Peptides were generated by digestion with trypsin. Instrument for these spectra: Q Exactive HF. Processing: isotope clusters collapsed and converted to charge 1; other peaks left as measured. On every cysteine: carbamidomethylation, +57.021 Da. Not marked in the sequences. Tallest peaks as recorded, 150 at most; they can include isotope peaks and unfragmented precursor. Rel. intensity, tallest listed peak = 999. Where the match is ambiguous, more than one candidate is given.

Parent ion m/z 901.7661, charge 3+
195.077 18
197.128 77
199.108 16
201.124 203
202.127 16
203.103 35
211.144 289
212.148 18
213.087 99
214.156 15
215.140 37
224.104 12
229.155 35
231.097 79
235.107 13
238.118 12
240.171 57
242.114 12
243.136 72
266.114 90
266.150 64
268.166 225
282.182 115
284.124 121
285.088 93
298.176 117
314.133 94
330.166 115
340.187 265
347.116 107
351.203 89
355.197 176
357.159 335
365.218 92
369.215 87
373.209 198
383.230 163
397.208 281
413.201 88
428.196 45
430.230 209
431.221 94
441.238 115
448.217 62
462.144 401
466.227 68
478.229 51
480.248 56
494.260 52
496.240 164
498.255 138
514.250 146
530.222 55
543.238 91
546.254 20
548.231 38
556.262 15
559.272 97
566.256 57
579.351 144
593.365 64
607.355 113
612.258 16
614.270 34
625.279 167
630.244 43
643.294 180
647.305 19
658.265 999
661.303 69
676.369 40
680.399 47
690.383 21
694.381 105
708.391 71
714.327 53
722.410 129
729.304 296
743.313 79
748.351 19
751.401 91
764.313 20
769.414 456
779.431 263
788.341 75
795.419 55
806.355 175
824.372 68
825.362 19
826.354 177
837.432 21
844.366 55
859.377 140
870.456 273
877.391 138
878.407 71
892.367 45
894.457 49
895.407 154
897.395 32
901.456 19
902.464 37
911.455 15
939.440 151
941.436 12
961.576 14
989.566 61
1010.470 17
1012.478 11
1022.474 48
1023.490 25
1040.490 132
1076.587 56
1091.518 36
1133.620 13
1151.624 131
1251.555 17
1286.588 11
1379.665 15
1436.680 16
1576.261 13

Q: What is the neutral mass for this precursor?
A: 2702.276 Da, obtained as 3 × (m/z − 1.00728).

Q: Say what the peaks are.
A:
y4 373.21
y5 +G 430.23
y6 +E 559.27
y8 +PL 769.41
y9 +T 870.46
y12 +PAI 1151.62
b2 +SL 201.12
b3 +E 330.17
b6 +TTE 661.30
b7 +Y 824.37
b8 +A 895.41
b10 +PV 1091.52
b11 +C 1251.56
y4-18 355.20
y8-18 751.40
y12-18 1133.62
b4-18 413.20
b5-18 514.25
b6-18 643.29
b7-18 806.36
b8-18 877.39
internal APV 268.17
internal PAI 282.18
internal DPA 284.12
internal PLS 298.18
internal PLE 340.19
internal PVC 357.16
internal PAIT 383.23
internal DPAI 397.21
internal APVC 428.20
internal CWD 462.14
internal PLEGP 494.26
internal PVCW 543.24
internal PAITPL 593.37
internal PVCWD 658.27
b2 isotope 202.13

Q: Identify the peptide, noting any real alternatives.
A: SLETTEYAPVCWDPAITPLEGPLSG
Estimated confidence: very high

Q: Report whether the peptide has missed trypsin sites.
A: Missed sites: 0.

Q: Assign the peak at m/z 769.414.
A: Assignment for m/z 769.414: y8, i.e. the last 8 residues (PLEGPLSG), charge 1+.